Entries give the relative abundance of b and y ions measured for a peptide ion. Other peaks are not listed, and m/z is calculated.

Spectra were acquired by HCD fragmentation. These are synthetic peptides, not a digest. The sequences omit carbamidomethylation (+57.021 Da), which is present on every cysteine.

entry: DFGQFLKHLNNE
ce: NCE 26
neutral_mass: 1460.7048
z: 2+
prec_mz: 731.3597
masses: [148.060, 262.103, 263.103, 320.124, 376.146, 448.183, 487.248, 489.230, 507.772, 543.790, 571.801, 595.251, 600.312, 600.812, 626.289, 657.833, 673.846, 708.335, 754.384, 836.430, 867.468, 973.489, 1014.537, 1086.573, 1142.595, 1200.616]
heights: [85, 352, 708, 210, 367, 378, 105, 145, 53, 119, 110, 339, 850, 1000, 517, 505, 657, 259, 597, 33, 486, 72, 540, 421, 47, 368]
annotation: ["y1", "y2", "b2", "b3", "y3", "b4", "b8 2+", "y4", "y8 2+", "b9 2+", "y9 2+", "b5", "y10 2+", "b10 2+", "y5", "b11 2+", "y11 2+", "b6", "y6", "b7", "y7", "b8", "y8", "b9", "y9", "b10"]

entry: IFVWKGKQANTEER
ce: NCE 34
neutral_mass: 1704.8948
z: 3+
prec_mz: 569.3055
masses: [175.119, 261.160, 304.162, 360.228, 424.199, 433.204, 488.246, 516.757, 534.252, 546.307, 580.805, 648.295, 673.844, 719.332, 723.378, 731.424, 796.913, 847.390, 859.519, 975.485, 1032.507, 1160.602, 1346.681]
heights: [204, 824, 317, 83, 8, 83, 82, 229, 156, 17, 1000, 217, 855, 361, 748, 5, 464, 306, 7, 93, 646, 141, 33]
annotation: ["y1", "b2", "y2", "b3", "y7 2+", "y3", "y8 2+", "y9 2+", "y4", "b4", "y10 2+", "y5", "y11 2+", "y6", "y12 2+", "b6", "y13 2+", "y7", "b7", "y8", "y9", "y10", "y11"]

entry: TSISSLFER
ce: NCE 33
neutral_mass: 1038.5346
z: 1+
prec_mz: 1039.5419
masses: [175.119, 189.087, 302.171, 304.162, 389.203, 451.230, 476.235, 564.314, 589.319, 651.346, 738.378, 851.462, 865.430, 938.494]
heights: [1000, 71, 66, 90, 114, 140, 99, 98, 74, 115, 79, 66, 43, 80]
annotation: ["y1", "b2", "b3", "y2", "b4", "y3", "b5", "y4", "b6", "y5", "y6", "y7", "b8", "y8"]

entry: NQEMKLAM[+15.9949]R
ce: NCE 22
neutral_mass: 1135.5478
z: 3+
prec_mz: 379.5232
masses: [175.119, 197.099, 243.109, 253.641, 317.689, 322.154, 372.151, 383.209, 393.191, 408.208, 447.730, 506.276, 511.760, 634.370, 765.411, 1022.512]
heights: [50, 43, 199, 97, 279, 193, 65, 1000, 392, 7, 621, 274, 274, 47, 12, 6]
annotation: ["y1", "y3 2+", "b2", "y4 2+", "y5 2+", "y2", "b3", "y6 2+", "y3", "b7 2+", "y7 2+", "y4", "y8 2+", "y5", "y6", "y8"]